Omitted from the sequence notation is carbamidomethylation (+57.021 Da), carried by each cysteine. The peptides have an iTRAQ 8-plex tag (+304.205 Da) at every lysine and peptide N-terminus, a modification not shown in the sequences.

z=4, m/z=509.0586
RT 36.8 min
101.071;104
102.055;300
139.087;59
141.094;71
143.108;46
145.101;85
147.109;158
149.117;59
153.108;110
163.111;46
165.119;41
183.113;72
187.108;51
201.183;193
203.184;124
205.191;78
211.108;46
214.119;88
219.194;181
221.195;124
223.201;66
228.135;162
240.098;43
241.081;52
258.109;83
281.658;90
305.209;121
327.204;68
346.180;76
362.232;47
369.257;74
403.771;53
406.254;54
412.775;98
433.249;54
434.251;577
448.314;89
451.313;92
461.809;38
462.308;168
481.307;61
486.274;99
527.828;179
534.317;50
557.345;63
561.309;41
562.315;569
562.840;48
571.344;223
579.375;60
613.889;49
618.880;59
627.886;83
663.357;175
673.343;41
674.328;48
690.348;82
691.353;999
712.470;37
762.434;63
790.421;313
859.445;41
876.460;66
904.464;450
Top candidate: KSVMSLAEAGK, strong, 90%
Modified residues: only the fixed ones; Formula: C68[13C]21H157N22[15N]3O25S; Observed mass: 2032.205 Da; Residues whose order the peaks leave open: A7-E8, A9-G10
Fragment annotation:
mz,ion
102.055,imm. E
305.209,tag ion
369.257,b1(2+)
403.771,b2-18(2+)
412.775,b2(2+)
451.313,y1
462.308,b3(2+)
527.828,b4(2+)
571.344,b5(2+)
579.375,y3
618.880,b6-18(2+)
627.886,b6(2+)

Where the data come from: The analysed material came from Capra hircus. Sample details: strain: Anhui white goat; material: ovary; itraq mix: prepubertal and pubertal ovaries. Digestion of the proteins employed trypsin. Acquisition instrument: Q Exactive HF.